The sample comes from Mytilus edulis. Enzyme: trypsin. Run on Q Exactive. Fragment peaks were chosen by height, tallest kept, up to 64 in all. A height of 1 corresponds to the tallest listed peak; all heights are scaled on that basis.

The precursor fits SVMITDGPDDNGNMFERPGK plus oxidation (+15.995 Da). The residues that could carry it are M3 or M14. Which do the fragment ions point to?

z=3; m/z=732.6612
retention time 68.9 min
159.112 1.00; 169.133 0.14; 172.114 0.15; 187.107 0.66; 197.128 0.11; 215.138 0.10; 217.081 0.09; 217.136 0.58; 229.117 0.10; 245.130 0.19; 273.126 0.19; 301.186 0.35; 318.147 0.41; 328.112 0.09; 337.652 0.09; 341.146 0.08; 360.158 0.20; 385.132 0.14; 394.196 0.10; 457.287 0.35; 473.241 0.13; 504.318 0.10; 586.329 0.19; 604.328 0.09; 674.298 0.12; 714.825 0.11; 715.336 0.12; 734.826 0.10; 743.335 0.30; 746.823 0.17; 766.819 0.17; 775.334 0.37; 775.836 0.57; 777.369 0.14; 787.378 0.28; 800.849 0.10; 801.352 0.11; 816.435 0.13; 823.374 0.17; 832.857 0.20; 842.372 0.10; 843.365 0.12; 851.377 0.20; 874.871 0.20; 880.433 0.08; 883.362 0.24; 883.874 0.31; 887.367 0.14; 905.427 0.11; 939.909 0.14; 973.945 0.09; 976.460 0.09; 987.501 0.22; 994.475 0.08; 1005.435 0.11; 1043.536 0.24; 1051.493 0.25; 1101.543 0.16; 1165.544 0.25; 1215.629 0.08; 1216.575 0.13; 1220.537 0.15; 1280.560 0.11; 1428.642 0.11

site: M14 | peptide: SVMITDGPDDNGNM[Oxidation]FERPGK. Take b3 at 318.147, y14^2 at 775.334 and y10 at 1165.544: this evidence fits M14 and not M3.

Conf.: high
Identified fragments:
159.112 a2
187.107 b2
197.128 internal-IT-H2O
215.138 internal-IT
217.081 internal-TD
217.136 internal-MI-CO
245.130 internal-MI
301.186 y3
318.147 b3
328.112 internal-PDD
385.132 internal-DGPD
457.287 y4
586.329 y5
714.825 y13-CH4SO^2
743.335 y14-CH4SO^2
746.823 y13^2
766.819 y14-NH3^2
775.334 y14^2
775.836 y14^2 isotope
800.849 y15-CH4SO^2
801.352 y15-CH4SO^2 isotope
816.435 y7-CH4SO
832.857 y15^2
880.433 y7
939.909 y17^2
976.460 y8-H2O
987.501 y9-CH4SO
994.475 y8
1005.435 y18^2
1051.493 y9
1101.543 y10-CH4SO
1165.544 y10
1280.560 y11
1428.642 y13-CH4SO